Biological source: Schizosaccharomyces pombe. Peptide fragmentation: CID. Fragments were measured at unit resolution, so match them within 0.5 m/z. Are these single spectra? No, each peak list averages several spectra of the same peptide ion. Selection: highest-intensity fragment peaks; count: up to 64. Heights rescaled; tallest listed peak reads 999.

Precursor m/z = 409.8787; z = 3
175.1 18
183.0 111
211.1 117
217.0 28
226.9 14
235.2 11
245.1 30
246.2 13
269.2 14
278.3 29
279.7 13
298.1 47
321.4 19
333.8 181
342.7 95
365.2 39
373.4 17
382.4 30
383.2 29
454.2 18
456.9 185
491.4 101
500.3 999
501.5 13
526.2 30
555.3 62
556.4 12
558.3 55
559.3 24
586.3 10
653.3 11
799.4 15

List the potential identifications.
EVSLDETGHIK - 99%

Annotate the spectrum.
211.1	b2-H2O
278.3	y5 2+
298.1	b3-H2O
333.8	y6-H2O 2+ or y9 3+
342.7	y6 2+
456.9	y8 2+
491.4	y9-H2O 2+
500.3	y9 2+
526.2	b5-H2O
555.3	y5
556.4	y5 isotope
799.4	y7

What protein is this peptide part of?
Small ribosomal subunit protein uS7B (rps502, Q9P3T6), residues 9 to 19.

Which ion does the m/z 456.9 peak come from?
mz=456.9; ion=y8 2+; description=the last 8 residues (LDETGHIK), charge 2+

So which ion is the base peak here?
Peak m/z 500.3 -> y9 2+: the last 9 residues (SLDETGHIK), charge 2+.